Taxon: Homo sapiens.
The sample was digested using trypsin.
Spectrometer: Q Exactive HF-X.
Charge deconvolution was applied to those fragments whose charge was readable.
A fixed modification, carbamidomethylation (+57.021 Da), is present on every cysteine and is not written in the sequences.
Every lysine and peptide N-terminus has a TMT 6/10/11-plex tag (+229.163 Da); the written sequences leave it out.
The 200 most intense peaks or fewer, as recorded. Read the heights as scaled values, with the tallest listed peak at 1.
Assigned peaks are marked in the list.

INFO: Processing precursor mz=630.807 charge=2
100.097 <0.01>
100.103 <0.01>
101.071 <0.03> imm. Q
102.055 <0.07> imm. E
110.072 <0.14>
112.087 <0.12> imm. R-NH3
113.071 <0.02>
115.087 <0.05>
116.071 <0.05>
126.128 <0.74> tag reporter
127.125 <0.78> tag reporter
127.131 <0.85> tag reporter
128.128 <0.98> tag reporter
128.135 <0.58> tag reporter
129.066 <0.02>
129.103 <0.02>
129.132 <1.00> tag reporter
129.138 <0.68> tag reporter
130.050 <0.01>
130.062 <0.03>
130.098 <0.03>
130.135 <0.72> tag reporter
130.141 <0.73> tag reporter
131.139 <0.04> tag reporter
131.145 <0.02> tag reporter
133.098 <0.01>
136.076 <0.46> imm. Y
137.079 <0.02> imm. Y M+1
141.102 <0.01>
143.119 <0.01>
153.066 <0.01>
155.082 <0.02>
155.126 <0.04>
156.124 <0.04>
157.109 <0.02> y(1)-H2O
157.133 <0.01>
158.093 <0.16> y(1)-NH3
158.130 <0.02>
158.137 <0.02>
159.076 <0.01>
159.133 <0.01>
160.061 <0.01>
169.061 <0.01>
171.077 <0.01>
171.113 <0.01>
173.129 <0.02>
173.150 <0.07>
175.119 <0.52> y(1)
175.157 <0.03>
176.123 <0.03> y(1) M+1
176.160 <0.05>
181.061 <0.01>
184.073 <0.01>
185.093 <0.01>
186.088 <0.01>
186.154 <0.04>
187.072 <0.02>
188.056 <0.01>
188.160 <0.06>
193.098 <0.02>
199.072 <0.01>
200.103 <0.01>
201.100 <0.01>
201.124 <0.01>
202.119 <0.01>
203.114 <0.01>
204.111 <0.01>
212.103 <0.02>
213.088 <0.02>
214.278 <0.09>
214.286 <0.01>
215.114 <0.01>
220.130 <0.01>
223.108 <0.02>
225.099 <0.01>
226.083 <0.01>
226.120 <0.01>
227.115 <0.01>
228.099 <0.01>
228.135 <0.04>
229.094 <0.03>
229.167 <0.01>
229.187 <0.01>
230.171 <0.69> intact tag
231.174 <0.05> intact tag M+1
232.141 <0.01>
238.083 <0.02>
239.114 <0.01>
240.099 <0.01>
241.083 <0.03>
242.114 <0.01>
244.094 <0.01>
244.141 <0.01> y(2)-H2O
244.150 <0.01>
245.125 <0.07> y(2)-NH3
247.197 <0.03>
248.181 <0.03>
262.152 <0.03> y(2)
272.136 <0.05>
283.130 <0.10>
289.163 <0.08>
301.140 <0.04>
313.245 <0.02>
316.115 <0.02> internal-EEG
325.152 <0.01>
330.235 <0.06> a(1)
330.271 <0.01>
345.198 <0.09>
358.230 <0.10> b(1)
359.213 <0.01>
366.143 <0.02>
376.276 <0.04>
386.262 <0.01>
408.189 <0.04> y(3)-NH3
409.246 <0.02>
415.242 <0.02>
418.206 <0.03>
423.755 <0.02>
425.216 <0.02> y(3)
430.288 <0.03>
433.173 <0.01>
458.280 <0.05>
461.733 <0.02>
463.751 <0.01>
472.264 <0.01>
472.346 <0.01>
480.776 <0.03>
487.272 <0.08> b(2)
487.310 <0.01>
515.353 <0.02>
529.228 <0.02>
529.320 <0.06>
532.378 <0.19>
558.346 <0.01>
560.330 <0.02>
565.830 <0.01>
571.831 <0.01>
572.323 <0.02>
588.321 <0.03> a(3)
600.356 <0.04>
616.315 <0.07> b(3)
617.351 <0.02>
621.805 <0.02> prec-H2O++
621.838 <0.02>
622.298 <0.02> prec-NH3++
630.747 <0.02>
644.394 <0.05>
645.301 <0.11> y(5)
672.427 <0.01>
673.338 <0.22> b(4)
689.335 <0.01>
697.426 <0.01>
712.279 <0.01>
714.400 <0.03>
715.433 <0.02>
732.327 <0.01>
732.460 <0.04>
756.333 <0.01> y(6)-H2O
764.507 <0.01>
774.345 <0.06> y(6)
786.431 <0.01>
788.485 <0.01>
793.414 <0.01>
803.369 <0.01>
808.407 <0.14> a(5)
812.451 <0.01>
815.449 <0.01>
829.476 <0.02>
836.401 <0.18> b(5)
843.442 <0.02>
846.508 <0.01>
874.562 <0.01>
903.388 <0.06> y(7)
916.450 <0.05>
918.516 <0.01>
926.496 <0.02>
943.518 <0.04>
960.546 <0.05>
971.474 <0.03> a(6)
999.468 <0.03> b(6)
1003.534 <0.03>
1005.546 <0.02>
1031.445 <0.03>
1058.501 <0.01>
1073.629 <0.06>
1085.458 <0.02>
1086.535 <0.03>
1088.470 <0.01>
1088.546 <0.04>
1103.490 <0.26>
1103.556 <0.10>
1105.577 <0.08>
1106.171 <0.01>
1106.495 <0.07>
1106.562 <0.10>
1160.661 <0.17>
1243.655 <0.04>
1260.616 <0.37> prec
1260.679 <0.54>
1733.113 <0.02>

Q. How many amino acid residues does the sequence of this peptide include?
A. The peptide has 8 residues.

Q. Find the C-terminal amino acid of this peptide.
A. R (arginine).

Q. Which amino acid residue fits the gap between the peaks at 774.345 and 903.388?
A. For a gap of 129.043, the match is glutamate (E), with residue mass 129.043.

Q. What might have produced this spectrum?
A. QEEGYYSR (near certain)

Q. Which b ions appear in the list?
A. b1, b2, b3, b4, b5 and b6.